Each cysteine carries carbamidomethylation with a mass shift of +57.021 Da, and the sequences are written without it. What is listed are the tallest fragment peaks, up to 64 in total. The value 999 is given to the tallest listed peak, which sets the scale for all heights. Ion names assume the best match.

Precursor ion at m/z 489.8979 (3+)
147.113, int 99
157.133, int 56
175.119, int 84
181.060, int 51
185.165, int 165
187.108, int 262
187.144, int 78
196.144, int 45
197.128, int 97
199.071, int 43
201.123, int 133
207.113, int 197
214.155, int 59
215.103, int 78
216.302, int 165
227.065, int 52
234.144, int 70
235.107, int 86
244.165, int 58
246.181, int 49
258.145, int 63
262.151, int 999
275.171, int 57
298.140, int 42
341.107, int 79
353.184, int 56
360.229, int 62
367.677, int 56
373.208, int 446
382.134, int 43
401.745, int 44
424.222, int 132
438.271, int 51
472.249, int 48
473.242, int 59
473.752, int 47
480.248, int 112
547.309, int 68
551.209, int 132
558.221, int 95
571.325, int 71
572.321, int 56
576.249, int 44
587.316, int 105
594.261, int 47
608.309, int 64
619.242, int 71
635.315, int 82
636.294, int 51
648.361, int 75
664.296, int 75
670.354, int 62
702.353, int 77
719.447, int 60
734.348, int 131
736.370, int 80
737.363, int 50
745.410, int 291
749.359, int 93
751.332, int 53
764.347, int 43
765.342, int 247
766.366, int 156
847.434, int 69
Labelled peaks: 147.113 [y1 +K] | 587.316 [y5] | 367.677 [y6 2+ +M[+15.9949]] | 847.434 [y7 +I] | 424.222 [y7 2+] | 473.752 [y8 2+ +V] | 734.348 [b6] | 670.354 [y6-CH4SO] | 227.065 [b2-H2O] | 341.107 [b3-H2O]
Match: EDNYVIM[+15.9949]TTTHK, 90%
Mods: oxidation on M7; Chemical formula: C62H98N16O23S; Theoretical neutral mass: 1466.6711 Da; Bonds covered: 5 of 11; From protein: Endoplasmic reticulum lectin (ERLEC1, A0AAA9SSZ3); Location: 63-74; Protein's organism: Bos taurus; Observed mass: 1466.672 Da

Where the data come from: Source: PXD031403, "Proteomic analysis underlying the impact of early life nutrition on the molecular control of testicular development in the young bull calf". Sample from Bos taurus. Recorded for this sample: material: testes parenchyma. The protein sample was treated with trypsin for digestion. Note that the data were acquired on Q Exactive with HCD fragmentation.